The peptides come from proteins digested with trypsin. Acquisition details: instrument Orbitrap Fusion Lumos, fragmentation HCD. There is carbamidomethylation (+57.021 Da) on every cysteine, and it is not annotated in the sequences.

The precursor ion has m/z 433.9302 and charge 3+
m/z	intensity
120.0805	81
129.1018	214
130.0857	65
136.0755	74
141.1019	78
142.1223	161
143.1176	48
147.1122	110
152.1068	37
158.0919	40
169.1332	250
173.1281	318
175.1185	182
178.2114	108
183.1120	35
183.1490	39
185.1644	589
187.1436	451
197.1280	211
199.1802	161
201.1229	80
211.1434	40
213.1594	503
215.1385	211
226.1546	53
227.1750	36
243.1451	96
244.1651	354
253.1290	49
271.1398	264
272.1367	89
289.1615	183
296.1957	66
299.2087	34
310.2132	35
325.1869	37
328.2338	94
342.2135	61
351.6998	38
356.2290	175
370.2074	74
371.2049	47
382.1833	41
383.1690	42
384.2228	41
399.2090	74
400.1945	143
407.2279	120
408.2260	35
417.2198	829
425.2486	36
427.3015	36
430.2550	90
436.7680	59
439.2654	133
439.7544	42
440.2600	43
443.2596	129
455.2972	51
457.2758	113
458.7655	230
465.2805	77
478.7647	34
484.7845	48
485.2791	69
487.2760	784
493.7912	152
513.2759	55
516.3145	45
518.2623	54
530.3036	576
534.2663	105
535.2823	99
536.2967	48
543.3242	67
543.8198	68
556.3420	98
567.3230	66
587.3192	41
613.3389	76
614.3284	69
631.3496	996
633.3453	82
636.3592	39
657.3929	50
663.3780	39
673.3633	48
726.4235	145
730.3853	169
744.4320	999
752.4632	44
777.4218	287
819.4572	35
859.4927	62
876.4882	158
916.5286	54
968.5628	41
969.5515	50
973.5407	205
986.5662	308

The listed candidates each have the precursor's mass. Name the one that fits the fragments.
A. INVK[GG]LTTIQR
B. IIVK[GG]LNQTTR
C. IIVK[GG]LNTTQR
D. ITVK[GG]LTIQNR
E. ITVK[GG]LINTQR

Final answer: D, ITVK[GG]LTIQNR.

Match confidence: confident, 99%
Ions assigned:
mz,ion
175.1185,y1+ +R
289.1615,y2+ +N
417.2198,y3+ +Q
530.3036,y4+ +I
631.3496,y5+ +T
744.4320,y6+ +L
986.5662,y7+ +K[GG]
493.7912,y7++
543.3242,y8++ +V
215.1385,b2+ +IT
556.3420,b4+ +VK[GG]
158.0919,y1-NH3+
272.1367,y2-NH3+
399.2090,y3-H2O+
400.1945,y3-NH3+
513.2759,y4-NH3+
613.3389,y5-H2O+
614.3284,y5-NH3+
726.4235,y6-H2O+
968.5628,y7-H2O+
969.5515,y7-NH3+
484.7845,y7-H2O++
485.2791,y7-NH3++
197.1280,b2-H2O+
296.1957,b3-H2O+
752.4632,b6-H2O+
187.1436,a2+
173.1281,internal TV-CO
183.1120,internal TV-H2O
201.1229,internal TV
328.2338,internal K[GG]L-CO
342.2135,internal VK[GG]
356.2290,internal K[GG]L
425.2486,internal TVK[GG]-H2O
439.2654,internal K[GG]LT-H2O
443.2596,internal TVK[GG]
455.2972,internal VK[GG]L
457.2758,internal K[GG]LT